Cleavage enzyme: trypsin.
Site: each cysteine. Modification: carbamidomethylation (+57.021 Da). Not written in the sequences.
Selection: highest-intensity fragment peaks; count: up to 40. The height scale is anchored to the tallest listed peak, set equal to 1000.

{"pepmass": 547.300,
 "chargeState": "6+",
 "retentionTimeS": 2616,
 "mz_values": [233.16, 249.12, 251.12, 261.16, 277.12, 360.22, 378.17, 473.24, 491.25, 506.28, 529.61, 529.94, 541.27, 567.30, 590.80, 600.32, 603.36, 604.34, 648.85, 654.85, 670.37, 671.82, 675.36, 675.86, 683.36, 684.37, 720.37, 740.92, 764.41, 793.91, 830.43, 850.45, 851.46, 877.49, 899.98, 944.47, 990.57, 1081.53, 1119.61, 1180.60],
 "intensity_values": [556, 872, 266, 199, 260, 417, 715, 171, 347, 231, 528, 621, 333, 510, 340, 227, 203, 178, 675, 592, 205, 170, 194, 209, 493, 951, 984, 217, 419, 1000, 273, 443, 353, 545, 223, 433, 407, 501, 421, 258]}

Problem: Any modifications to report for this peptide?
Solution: Nope.

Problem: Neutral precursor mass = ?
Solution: Taking the proton mass 1.00728 off the m/z and then multiplying by 6 gives 3277.756 Da.

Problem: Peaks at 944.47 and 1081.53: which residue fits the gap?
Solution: For a gap of 137.06, the match is histidine (H), with residue mass 137.06.

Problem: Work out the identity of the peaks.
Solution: 360.22 -> y3 +NVK, 683.36 -> y5 +HW, 830.43 -> y6 +F, 944.47 -> y7 +N, 1081.53 -> y8 +H, 541.27 -> y8++, 1180.60 -> y9 +V, 590.80 -> y9++, 654.85 -> y10++ +K, 720.37 -> y11++ +M, 793.91 -> y12++ +F, 529.61 -> y12+++, 850.45 -> y13++ +L, 567.30 -> y13+++, 899.98 -> y14++ +V, 600.32 -> y14+++, 249.12 -> b2 +TF, 378.17 -> b3 +E, 491.25 -> b4 +I, 604.34 -> b5 +L, 648.85 -> b11++, 684.37 -> b12++ +A, 740.92 -> b13++ +I, 473.24 -> b4-H2O, 675.36 -> b12-H2O++, 675.86 -> b12-NH3++, 233.16 -> internal LF-CO, 261.16 -> internal LF, 277.12 -> internal FE, 506.28 -> internal FMKV, 529.94 -> y12+++ 13C

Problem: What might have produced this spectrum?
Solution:
1. TFEILKHLQADAIVLFMKVHNFHWNVK - 99%